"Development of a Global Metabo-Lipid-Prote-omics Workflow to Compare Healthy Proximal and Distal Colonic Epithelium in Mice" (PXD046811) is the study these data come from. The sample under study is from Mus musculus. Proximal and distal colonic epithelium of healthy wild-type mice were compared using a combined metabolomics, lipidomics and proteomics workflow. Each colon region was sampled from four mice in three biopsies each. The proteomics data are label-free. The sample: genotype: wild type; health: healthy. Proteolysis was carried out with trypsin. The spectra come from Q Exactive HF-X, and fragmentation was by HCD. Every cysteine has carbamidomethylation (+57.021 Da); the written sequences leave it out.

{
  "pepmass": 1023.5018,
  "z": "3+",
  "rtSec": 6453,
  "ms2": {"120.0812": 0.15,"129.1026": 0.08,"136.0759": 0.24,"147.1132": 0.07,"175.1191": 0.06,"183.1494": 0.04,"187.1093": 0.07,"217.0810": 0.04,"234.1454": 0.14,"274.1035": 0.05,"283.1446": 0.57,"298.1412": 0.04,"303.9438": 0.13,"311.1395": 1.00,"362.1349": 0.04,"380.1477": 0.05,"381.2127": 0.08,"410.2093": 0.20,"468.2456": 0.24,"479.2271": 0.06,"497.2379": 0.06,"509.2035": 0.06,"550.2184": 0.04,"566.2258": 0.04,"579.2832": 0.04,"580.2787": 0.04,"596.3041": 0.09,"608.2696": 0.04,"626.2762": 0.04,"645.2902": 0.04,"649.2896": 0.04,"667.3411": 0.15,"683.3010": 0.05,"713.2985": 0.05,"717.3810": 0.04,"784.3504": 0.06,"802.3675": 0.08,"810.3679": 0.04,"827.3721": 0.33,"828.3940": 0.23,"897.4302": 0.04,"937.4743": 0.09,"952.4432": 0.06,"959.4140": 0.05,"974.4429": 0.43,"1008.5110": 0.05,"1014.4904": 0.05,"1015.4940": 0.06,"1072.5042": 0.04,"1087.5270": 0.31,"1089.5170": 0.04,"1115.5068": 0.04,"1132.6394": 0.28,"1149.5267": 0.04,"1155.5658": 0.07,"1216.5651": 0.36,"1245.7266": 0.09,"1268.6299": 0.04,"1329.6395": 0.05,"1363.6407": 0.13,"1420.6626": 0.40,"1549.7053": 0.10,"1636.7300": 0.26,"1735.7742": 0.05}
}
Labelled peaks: 175.1191 -> y1 | 952.4432 -> y7 | 1115.5068 -> y8 | 1216.5651 -> y9 | 1329.6395 -> y10 | 1072.5042 -> y19^2 | 828.3940 -> b7 | 1087.5270 -> b21^2 | 580.2787 -> b5-H2O | 120.0812 -> Imm-F | 136.0759 -> Imm-Y
Sequence: TRENPMVPIGCLGTAAALTYGLYCFHR
Match confidence: 90%
PTMs: only the fixed ones; Elemental formula: C135H210N38O38S3; Calculated monoisotopic mass: 3067.4830 Da; Precursor error: +0.2 ppm; Bond coverage: 8 of 26; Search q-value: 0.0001; Source protein: HIG1 domain family member 2A (Higd2a, Q9CQJ1); Location: 43-69; Precursor neutral mass: 3067.484 Da; Residues the ladder does not order: T1-V7, I9-A17, L22-H26
Probably mixed in: YFVSEGFELFCAQSFSK [z=2] - 147.1132 -> y1 | 234.1454 -> y2 | 311.1395 -> b2 | 381.2127 -> y3 | 410.2093 -> b3 | 468.2456 -> y4 | 497.2379 -> b4 | 596.3041 -> y5 | 626.2762 -> b5 | 667.3411 -> y6 | 683.3010 -> b6 | 827.3721 -> y7 | 959.4140 -> b8 | 974.4429 -> y8 | 1363.6407 -> y11 | 1420.6626 -> y12 | 1549.7053 -> y13 | 1636.7300 -> y14